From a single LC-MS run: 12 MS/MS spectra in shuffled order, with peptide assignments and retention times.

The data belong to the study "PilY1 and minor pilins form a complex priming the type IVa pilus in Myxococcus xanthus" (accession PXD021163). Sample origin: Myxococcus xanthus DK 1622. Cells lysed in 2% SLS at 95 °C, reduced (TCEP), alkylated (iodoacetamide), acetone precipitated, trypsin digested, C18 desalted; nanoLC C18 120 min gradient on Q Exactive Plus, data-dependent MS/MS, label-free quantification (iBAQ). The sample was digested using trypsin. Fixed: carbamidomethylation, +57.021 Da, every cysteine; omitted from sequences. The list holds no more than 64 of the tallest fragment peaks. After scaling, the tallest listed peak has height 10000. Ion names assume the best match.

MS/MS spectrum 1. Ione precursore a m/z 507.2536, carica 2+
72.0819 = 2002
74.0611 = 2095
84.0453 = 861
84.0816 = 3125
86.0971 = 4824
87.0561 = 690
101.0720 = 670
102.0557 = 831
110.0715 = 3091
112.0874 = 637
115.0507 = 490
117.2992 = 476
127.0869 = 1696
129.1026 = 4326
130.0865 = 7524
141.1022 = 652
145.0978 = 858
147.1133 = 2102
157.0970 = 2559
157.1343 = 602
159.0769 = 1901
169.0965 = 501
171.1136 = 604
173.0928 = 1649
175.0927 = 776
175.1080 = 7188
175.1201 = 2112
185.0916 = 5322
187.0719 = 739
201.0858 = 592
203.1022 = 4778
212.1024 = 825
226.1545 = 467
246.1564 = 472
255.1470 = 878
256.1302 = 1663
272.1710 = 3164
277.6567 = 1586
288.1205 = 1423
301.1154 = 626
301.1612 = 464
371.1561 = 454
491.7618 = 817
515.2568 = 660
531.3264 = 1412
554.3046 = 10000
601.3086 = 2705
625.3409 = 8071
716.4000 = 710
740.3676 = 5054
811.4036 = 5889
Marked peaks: 74.06: a1, 87.06: immonium N, 112.09: immonium R-NH3, 141.10: int AP-CO, 145.10: int TA-CO, 159.08: int AD-CO, 169.10: int AP, 173.09: int TA, 175.11: a2, 175.12: y1, 185.09: b2-H2O, 187.07: int AD, 203.10: b2, 212.10: int NP, 255.15: y2-NH3, 256.13: b3-H2O, 272.17: y2, 277.66: y5^2, 288.12: int TAD, 371.16: b4-H2O, 554.30: y5, 625.34: y6, 740.37: y7, 811.40: y8
Rank 1: TTADAPANPR
Match confidence: 99%
Alternative assignments: none
tR = 8.1 min

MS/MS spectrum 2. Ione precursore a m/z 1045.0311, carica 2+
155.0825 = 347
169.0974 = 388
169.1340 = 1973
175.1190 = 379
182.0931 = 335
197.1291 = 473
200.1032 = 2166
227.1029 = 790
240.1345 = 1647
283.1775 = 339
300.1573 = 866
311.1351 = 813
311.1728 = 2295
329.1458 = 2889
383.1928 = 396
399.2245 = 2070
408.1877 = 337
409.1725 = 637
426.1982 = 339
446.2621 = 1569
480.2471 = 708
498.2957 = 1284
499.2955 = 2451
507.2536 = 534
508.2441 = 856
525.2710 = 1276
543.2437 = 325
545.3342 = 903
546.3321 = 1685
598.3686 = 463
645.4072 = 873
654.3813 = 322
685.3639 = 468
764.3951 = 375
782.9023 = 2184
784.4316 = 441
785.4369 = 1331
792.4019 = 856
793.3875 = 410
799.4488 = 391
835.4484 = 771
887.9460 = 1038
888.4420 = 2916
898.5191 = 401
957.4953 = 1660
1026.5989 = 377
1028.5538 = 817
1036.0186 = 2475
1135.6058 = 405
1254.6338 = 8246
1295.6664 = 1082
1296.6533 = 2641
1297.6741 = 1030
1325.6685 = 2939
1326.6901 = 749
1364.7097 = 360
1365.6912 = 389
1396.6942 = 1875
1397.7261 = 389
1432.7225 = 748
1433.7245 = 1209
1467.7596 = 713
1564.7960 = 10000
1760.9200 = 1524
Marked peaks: 169.10: int PA, 169.13: int PV-CO, 175.12: y1, 182.09: b2-H2O, 197.13: int PV, 200.10: b2, 227.10: int EP, 240.13: int PAA, 300.16: int EVA, 311.14: b3-H2O, 311.17: int PAAA, 329.15: b3, 408.19: b4-H2O, 409.17: b4-NH3, 426.20: b4, 507.25: b5-H2O, 508.24: b5-NH3, 525.27: b5, 764.40: b8, 782.90: y16^2, 957.50: y9, 1036.02: prec-H2O^2, 1254.63: y12, 1325.67: y13, 1564.80: y16, 1760.92: y18
Rank 1: QAEPVPAAAPEAPVSEEVAAR
Match confidence: 99%
Alternative assignments: none
tR = 50.0 min

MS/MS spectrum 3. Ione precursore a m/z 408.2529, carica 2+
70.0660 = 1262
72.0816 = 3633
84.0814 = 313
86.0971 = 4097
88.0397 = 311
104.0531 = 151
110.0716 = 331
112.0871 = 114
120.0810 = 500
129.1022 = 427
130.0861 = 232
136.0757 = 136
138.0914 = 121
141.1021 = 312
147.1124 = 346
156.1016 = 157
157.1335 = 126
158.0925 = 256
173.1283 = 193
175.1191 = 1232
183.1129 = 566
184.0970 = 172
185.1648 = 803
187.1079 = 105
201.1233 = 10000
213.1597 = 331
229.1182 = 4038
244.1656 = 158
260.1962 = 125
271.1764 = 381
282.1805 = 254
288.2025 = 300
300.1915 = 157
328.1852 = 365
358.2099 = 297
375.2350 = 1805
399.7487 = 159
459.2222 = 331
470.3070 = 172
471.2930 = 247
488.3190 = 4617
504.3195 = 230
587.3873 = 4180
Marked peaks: 72.08: immonium V, 86.10: immonium L/I, 88.04: a1, 112.09: immonium R-NH3, 158.09: y1-NH3, 175.12: y1, 185.16: int LV-CO, 201.12: a2, 213.16: int LV, 229.12: b2, 271.18: y2-NH3, 288.20: y2, 300.19: a3, 328.19: b3, 358.21: y3-NH3, 375.24: y3, 470.31: y4-H2O, 471.29: y4-NH3, 488.32: y4, 587.39: y5
Rank 1: DLVLSLR
Match confidence: 99%
Alternative assignments: none
tR = 59.3 min

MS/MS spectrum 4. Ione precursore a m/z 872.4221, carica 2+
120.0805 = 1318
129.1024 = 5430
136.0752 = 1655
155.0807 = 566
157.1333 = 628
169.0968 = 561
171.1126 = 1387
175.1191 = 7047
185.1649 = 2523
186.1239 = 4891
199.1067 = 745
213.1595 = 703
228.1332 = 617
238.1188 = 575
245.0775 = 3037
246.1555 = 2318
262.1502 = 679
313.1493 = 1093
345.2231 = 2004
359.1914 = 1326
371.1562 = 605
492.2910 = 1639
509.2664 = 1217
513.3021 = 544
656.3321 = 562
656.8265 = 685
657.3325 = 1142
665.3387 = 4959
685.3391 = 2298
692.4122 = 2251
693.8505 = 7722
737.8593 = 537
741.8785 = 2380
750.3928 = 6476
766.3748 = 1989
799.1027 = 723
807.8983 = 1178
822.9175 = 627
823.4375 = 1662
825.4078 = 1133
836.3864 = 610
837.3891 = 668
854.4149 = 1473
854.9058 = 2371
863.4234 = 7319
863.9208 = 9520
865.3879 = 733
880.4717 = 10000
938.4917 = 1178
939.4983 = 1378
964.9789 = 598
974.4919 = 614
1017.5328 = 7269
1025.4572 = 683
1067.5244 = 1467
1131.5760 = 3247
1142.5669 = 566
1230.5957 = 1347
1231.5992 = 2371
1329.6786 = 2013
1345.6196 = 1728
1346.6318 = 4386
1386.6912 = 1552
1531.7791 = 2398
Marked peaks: 120.08: immonium F, 155.08: int GP, 171.11: int LG, 175.12: y1, 199.11: int PT, 245.08: b2, 246.16: y2, 313.15: int PTN, 345.22: y3, 492.29: y4, 509.27: y9^2, 656.33: y12-H2O^2, 656.83: y12-NH3^2, 665.34: y12^2, 685.34: y13-NH3^2, 692.41: y6, 693.85: y13^2, 741.88: y14-NH3^2, 750.39: y14^2, 807.90: y15^2, 823.44: y7, 863.42: prec-H2O^2, 863.92: prec-NH3^2, 880.47: y8, 1017.53: y9, 1131.58: y10, 1329.68: y12, 1386.69: y13
Rank 1: EDLGPTNHGMSLFVAR
Match confidence: 90%
Alternative assignments: none
tR = 59.2 min

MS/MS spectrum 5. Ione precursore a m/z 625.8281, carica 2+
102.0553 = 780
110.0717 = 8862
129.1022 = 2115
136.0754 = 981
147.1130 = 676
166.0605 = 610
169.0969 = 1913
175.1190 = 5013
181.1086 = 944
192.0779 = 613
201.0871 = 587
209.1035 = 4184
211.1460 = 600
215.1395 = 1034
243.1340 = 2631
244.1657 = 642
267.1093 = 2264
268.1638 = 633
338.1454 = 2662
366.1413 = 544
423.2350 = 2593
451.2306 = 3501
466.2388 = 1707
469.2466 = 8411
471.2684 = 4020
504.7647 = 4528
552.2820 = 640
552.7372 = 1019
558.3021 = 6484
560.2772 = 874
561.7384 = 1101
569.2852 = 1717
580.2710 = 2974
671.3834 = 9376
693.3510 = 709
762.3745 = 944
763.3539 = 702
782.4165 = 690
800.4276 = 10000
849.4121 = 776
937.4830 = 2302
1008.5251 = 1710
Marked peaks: 102.06: immonium E, 110.07: immonium H, 169.10: int PA, 175.12: y1, 181.11: int AH-CO, 201.09: int EA, 209.10: int AH, 215.14: a2, 243.13: b2, 267.11: int HE, 338.15: int EAH, 423.24: a4, 451.23: b4, 469.25: y8^2, 471.27: y4, 504.76: y9^2, 552.28: a5, 558.30: y5, 560.28: y10-H2O^2, 569.29: y10^2, 580.27: b5, 671.38: y6, 693.35: b6, 762.37: b7-H2O, 782.42: y7-H2O, 800.43: y7, 937.48: y8, 1008.53: y9
Rank 1: LEAHELSPAQR
Match confidence: 99%
Alternative assignments: none
tR = 18.2 min

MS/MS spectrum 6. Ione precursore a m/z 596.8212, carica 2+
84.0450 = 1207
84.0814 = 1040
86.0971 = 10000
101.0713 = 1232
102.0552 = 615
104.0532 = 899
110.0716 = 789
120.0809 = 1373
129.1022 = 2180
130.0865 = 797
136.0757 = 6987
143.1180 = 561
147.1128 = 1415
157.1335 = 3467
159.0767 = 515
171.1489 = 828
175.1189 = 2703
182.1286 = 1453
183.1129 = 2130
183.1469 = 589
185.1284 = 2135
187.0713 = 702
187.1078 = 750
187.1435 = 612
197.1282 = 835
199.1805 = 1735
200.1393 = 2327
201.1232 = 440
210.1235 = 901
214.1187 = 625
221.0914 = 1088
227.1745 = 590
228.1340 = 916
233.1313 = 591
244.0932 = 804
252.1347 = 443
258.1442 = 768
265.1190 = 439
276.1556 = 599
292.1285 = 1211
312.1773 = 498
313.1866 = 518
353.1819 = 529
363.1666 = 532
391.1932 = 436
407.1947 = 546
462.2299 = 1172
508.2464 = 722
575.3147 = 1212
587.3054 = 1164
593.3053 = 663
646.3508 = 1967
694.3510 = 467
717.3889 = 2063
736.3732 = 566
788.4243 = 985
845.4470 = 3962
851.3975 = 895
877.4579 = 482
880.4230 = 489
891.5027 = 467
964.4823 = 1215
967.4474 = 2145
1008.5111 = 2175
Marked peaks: 84.05: immonium E-H2O, 86.10: immonium L/I, 102.06: immonium E, 136.08: immonium Y, 157.13: a2, 159.08: int AS, 175.12: y1, 185.13: b2, 214.12: int AAA, 221.09: int YG, 292.13: int YGA, 363.17: int YGAA, 391.19: y3, 462.23: y4, 575.31: y5, 646.35: y6, 717.39: y7, 788.42: y8, 845.45: y9, 1008.51: y10
Rank 1: ALYGAAALASER
Match confidence: 99%
Alternative assignments: none
tR = 44.7 min

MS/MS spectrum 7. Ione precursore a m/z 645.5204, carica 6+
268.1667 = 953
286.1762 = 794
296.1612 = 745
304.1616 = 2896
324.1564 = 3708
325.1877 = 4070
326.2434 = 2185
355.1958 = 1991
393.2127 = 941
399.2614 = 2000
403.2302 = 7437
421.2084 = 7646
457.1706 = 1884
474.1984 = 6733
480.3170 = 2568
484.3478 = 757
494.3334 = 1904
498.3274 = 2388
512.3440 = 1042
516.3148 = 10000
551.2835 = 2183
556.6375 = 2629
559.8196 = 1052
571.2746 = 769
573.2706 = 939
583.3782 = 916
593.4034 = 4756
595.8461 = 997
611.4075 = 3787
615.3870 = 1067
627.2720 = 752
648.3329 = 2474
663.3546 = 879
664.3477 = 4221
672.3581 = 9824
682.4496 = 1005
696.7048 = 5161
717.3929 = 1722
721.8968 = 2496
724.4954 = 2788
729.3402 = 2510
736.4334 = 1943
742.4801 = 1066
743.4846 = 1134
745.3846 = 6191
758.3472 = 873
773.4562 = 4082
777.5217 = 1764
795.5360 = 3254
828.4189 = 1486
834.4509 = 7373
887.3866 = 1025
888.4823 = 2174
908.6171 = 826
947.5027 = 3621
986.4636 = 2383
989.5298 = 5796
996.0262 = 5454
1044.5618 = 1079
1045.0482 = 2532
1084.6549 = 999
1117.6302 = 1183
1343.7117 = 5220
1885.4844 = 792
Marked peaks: 268.17: int VAP, 286.18: int LAT, 304.16: y2, 324.16: int PPE, 325.19: int PQV, 326.24: b3, 355.20: int PEK, 399.26: int LATL, 403.23: y3, 421.21: int PPPE, 474.20: int PNFD, 480.32: b5-H2O, 498.33: b5, 516.31: y4, 551.28: int PEPQV, 556.64: y15^3, 571.27: int PEKTD, 573.27: int PNFDV, 593.40: b6-H2O, 611.41: b6, 615.39: y5, 648.33: int PPEPQV, 663.35: y12-H2O^2, 664.35: y18^3, 672.36: y12^2, 696.70: y19^3, 721.90: y13^2, 724.50: b7, 773.46: y7, 777.52: b8-H2O, 795.54: b8, 834.45: y15^2, 888.48: y8, 908.62: b9, 947.50: y17^2, 989.53: y9, 996.03: y18^2, 1044.56: y19^2, 1117.63: y10, 1343.71: y12
Rank 1: LVLATLLALDNPNFDVAPPPEPQVPEKTDTGVLVER
Match confidence: 99%
Alternative assignments: none
tR = 112.1 min

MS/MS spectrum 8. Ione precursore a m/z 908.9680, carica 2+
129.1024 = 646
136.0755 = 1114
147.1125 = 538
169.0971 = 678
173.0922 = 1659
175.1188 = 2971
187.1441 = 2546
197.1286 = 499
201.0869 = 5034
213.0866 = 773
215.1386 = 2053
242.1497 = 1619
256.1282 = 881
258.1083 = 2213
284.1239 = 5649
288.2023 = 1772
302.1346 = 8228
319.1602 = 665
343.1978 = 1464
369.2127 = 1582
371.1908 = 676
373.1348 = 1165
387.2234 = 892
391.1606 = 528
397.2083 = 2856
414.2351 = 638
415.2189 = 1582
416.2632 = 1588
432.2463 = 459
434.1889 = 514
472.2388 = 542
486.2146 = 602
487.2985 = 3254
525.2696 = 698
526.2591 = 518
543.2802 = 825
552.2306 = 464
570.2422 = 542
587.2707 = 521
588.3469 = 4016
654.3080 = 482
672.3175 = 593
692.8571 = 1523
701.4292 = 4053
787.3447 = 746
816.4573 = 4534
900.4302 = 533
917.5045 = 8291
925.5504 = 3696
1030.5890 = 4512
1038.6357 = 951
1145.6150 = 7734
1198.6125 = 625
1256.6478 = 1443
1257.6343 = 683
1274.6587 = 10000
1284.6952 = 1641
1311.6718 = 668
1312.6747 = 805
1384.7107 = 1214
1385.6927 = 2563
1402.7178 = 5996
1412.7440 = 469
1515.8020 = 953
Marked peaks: 173.09: a2, 175.12: y1, 187.14: int TL-CO, 197.13: int TL-H2O, 201.09: b2, 215.14: int TL, 242.15: int LQ, 258.11: int QE, 284.12: b3-H2O, 288.20: y2, 302.13: b3, 343.20: int TLQ, 371.19: int LQE, 373.13: int QED, 387.22: a4, 397.21: b4-H2O, 414.24: int LTAQ, 415.22: b4, 416.26: y3, 472.24: int ETLQ, 487.30: y4, 525.27: b5-H2O, 543.28: b5, 588.35: y5, 654.31: b6-H2O, 672.32: b6, 692.86: y12-H2O^2, 701.43: y6, 787.34: b7, 816.46: y7, 900.43: b8, 917.50: y8, 1030.59: y9, 1145.62: y10, 1256.65: y11-H2O, 1257.63: y11-NH3, 1274.66: y11, 1384.71: y12-H2O, 1385.69: y12-NH3, 1402.72: y12, 1515.80: y13
Rank 1: AETLQEDLTDLTAQLR
Match confidence: 99%
Alternative assignments: none
tR = 97.5 min

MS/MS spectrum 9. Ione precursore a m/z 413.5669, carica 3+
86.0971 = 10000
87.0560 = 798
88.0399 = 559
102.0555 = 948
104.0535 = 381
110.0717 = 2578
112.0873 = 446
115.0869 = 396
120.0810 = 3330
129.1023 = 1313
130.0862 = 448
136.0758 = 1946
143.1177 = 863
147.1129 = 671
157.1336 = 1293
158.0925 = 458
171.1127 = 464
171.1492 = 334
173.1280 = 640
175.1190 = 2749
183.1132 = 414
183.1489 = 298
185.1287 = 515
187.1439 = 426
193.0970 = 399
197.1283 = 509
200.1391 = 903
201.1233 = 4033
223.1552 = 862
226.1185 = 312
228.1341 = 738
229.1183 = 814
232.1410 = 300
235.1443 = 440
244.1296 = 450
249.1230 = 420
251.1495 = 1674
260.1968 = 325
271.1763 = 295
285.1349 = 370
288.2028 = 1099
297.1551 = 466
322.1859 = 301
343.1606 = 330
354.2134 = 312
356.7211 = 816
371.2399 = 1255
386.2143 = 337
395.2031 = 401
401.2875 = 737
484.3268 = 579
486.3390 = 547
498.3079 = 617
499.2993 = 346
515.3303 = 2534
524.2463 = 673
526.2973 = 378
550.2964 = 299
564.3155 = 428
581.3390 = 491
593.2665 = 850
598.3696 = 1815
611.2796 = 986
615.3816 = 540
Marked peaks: 86.10: immonium L/I, 87.06: immonium N, 102.06: immonium E, 110.07: immonium H, 112.09: immonium R-NH3, 158.09: y1-NH3, 173.13: int LS-CO, 175.12: y1, 183.11: int LS-H2O, 200.14: int LN-CO, 201.12: int LS, 223.16: a2, 228.13: int LN, 251.15: b2, 271.18: y2-NH3, 288.20: y2, 395.20: b4, 401.29: y3, 498.31: y4-NH3, 515.33: y4, 524.25: b5, 593.27: b6-H2O, 611.28: b6
Rank 1: HLSGESLNLLR
Match confidence: 99%
Alternative assignments: none
Likely also present: DLNLPVR (2+), giving 229.12: b2, 343.16: b3, 371.24: y3, 484.33: y4, 598.37: y5
tR = 47.0 min

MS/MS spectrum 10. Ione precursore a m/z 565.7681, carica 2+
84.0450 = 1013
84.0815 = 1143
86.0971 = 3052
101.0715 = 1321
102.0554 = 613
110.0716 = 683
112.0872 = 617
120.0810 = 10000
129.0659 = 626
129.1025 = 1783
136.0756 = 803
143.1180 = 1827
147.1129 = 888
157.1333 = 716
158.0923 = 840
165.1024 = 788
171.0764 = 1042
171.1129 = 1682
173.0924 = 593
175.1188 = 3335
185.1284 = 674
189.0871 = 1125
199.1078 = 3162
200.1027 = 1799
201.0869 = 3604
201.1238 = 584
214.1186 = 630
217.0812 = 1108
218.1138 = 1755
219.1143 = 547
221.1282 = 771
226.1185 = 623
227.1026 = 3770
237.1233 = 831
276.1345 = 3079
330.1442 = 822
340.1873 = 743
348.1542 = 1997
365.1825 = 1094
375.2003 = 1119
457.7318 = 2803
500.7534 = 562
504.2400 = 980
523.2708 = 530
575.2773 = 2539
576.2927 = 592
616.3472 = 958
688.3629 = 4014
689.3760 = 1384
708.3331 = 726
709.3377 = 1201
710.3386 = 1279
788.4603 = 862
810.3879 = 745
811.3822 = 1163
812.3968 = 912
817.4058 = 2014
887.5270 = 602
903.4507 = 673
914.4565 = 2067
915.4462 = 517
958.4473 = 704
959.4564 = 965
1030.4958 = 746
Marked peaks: 84.05: immonium E-H2O, 86.10: immonium L/I, 102.06: immonium E, 112.09: immonium R-NH3, 158.09: y1-NH3, 175.12: y1, 189.09: a2, 217.08: b2, 340.19: int PEL, 375.20: y3, 457.73: y8^2, 504.24: y4, 575.28: y5, 688.36: y6, 817.41: y7, 914.46: y8
Rank 1: TDPELAEAER
Match confidence: 99%
Alternative assignments: none
tR = 22.0 min

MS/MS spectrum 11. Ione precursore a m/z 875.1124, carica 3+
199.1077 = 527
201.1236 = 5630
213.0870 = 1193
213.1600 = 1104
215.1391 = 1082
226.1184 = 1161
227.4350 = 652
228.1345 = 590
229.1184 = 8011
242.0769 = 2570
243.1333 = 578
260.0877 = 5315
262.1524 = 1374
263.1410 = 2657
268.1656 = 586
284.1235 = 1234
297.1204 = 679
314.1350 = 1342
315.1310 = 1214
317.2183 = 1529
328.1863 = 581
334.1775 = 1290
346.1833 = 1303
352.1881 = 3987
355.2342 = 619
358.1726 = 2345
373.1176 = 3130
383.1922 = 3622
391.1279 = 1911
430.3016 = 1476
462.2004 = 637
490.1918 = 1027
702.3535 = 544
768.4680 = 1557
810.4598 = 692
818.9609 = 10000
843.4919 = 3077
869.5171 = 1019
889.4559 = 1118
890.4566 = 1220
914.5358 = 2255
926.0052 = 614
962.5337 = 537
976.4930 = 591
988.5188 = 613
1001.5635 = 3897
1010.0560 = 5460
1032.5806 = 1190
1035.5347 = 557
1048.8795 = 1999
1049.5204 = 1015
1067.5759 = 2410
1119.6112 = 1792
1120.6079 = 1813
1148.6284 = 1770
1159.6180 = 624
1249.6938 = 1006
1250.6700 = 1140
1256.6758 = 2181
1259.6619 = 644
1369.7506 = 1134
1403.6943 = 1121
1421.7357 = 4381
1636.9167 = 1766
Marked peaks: 242.08: b3-H2O, 260.09: b3, 268.17: int PAV, 284.12: int DPA, 346.18: y3, 373.12: b4-H2O, 383.19: int VDPA, 391.13: b4, 462.20: a5, 490.19: b5, 768.47: y7, 810.46: y15-NH3^2, 818.96: y15^2, 869.52: y8, 926.01: y17^2, 1010.06: y19^2, 1032.58: y9, 1067.58: y20^2, 1119.61: y10, 1120.61: y10 13C, 1256.68: y11, 1369.75: y12, 1636.92: y15
Rank 1: DGSMVDPAVDPGLLHSYTPVLIGNR
Match confidence: 99%
Alternative assignments: none
tR = 89.3 min

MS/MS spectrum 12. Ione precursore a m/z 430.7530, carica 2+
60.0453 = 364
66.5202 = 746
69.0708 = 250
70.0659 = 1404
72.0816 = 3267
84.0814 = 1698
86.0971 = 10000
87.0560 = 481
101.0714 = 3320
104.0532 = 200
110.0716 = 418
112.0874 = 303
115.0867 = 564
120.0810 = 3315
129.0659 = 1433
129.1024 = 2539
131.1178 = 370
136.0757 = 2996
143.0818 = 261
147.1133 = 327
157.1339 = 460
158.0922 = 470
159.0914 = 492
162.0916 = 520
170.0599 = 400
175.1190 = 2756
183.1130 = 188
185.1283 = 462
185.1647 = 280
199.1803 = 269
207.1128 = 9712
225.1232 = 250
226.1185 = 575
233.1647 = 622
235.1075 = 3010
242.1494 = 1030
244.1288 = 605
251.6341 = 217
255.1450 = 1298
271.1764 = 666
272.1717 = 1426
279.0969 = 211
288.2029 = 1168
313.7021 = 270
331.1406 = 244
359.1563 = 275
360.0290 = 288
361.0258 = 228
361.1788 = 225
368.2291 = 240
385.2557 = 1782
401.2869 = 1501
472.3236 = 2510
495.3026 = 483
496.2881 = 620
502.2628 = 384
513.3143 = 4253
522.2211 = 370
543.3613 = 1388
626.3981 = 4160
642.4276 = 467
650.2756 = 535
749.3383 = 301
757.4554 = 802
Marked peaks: 60.05: a1, 70.07: immonium P, 86.10: immonium L/I, 101.07: immonium Q, 112.09: immonium R-NH3, 120.08: immonium F, 158.09: y1-NH3, 175.12: y1, 207.11: a2, 235.11: b2, 242.15: int IQ, 255.15: y2-NH3, 272.17: y2, 313.70: y5^2, 368.23: y3-NH3, 385.26: y3, 495.30: y4-H2O, 496.29: y4-NH3, 513.31: y4, 626.40: y5
Rank 1: SFIQLPR
Match confidence: 99%
Alternative assignments: none
Likely also present: GAYDKDVAALLR (3+), giving 129.07: b2, 288.20: y2, 401.29: y3, 472.32: y4, 543.36: y5, 642.43: y6, 650.28: b6, 757.46: y7
tR = 56.1 min